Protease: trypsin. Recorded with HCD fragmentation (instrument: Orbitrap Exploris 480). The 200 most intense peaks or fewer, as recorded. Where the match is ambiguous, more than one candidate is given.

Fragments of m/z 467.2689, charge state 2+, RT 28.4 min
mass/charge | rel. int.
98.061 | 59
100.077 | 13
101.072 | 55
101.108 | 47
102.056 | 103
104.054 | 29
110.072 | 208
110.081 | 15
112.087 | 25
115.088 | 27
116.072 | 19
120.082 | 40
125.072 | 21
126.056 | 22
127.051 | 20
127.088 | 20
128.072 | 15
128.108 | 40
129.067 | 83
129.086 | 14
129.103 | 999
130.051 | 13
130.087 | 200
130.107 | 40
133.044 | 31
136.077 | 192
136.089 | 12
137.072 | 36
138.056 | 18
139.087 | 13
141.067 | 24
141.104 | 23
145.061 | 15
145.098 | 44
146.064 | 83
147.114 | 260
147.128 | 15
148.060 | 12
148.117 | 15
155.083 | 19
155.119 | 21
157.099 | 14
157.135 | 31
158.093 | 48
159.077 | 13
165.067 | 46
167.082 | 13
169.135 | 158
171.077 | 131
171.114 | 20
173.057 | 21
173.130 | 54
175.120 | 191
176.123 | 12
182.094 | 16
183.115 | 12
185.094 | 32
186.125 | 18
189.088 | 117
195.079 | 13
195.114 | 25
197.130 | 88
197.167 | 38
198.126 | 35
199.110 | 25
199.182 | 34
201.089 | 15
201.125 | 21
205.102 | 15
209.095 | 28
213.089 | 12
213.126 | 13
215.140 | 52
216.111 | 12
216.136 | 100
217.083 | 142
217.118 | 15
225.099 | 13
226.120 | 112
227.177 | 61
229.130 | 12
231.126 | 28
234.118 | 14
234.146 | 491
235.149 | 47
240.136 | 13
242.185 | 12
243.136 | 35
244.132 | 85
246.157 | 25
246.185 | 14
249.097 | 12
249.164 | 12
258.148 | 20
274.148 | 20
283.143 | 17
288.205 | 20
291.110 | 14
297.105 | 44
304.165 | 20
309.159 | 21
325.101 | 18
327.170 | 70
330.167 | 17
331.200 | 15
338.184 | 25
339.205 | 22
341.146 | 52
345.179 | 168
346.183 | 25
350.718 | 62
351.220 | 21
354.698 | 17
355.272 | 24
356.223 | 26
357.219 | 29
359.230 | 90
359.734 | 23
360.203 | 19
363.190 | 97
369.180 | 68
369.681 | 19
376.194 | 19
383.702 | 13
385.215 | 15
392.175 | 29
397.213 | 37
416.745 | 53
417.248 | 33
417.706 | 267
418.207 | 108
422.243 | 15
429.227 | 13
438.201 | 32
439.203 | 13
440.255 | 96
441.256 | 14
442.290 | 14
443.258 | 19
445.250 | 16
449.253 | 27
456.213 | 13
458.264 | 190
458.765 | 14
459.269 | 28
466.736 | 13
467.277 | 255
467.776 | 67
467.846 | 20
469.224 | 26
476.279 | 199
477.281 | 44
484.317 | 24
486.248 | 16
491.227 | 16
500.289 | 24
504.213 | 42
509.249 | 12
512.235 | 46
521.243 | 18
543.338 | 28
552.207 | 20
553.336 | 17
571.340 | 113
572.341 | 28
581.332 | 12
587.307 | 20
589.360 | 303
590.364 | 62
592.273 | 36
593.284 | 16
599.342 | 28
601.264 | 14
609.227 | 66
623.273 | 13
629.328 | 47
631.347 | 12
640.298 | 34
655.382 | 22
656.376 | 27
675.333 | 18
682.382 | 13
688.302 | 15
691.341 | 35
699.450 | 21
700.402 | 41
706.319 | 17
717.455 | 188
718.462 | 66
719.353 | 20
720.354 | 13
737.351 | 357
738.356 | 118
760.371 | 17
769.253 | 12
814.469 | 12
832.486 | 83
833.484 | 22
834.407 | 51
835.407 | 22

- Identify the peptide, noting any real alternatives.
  {"TDKLLESK": "confident"}

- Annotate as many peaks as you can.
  {"101.108": "immonium K", "102.056": "immonium E", "129.103": "y1-H2O", "130.087": "y1-NH3", "130.107": "y1-H2O isotope", "147.114": "y1", "148.117": "y1 isotope", "189.088": "a2", "216.136": "y2-H2O", "217.083": "b2", "217.118": "y2-NH3", "234.146": "y2", "235.149": "y2 isotope", "327.170": "b3-H2O", "330.167": "int LES", "345.179": "b3", "346.183": "b3 isotope", "350.718": "y6-NH3 2+", "351.220": "y6-NH3 2+ isotope", "355.272": "int KLL", "356.223": "int LLE", "357.219": "int DKL", "359.230": "y6 2+", "359.734": "y6 2+ isotope", "363.190": "y3", "385.215": "b7-H2O 2+", "416.745": "y7 2+", "417.248": "y7 2+ isotope", "440.255": "b4-H2O", "441.256": "b4-H2O isotope", "458.264": "b4", "459.269": "b4 isotope", "476.279": "y4", "477.281": "y4 isotope", "484.317": "int KLLE", "553.336": "b5-H2O", "589.360": "y5", "590.364": "y5 isotope", "682.382": "b6-H2O", "699.450": "y6-H2O", "717.455": "y6", "718.462": "y6 isotope", "814.469": "y7-H2O", "832.486": "y7", "833.484": "y7 isotope"}